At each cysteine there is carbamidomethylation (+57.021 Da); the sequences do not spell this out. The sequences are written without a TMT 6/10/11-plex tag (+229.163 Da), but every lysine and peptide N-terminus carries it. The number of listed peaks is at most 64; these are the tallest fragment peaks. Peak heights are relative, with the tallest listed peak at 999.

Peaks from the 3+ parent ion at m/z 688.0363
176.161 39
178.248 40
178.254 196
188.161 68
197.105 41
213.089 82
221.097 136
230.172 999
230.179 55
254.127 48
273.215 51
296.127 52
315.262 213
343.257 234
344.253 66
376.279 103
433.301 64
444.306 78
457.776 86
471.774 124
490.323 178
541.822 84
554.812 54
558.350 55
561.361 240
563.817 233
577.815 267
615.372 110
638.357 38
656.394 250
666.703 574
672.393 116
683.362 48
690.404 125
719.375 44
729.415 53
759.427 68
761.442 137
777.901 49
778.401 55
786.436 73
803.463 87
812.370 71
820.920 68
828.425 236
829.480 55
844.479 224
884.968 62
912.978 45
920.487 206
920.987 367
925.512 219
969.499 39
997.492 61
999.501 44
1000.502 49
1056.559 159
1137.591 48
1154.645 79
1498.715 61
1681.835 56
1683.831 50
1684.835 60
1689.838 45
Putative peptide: ITGGGGGGRPDM[+15.9949]AQ[+0.9840]AGGK [high, 99%]
Modifications: oxidation on M12 and deamidation on Q14
Monoisotopic mass: 2061.0679 Da
Precursor mass error: +9.3 ppm
Backbone bonds with an ion: 15 of 17
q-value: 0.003
Protein match: Alanine--tRNA ligase (alaS, Q24UT2)
Species: Desulfitobacterium hafniense
Neutral mass: 2061.087 Da
Order not shown by the fragments: P10-D11
Assigned peaks: {"230.172": "tag ion", "315.262": "a1", "343.257": "b1", "376.279": "y1", "433.301": "y2", "444.306": "b2", "471.774": "b9 2+", "490.323": "y3", "558.350": "b4", "561.361": "y4", "577.815": "b11 2+", "615.372": "b5", "666.703": "prec-CH4SO 3+", "672.393": "b6", "690.404": "y5", "729.415": "b7", "761.442": "y6", "786.436": "b8", "844.479": "y7-CH4SO", "925.512": "b9-NH3", "1056.559": "y9-CH4SO", "1137.591": "b11-NH3"}

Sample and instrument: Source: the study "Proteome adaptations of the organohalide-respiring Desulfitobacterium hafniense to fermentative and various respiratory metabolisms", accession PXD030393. The origin of the sample is Desulfitobacterium hafniense DCB-2. The sample: strain: DCB-2; material: cells; extract: OFF-Gel peptide fraction; fraction: 07. For digestion, trypsin was used. Peptides were fragmented with HCD and the spectra were recorded on Orbitrap Fusion Lumos.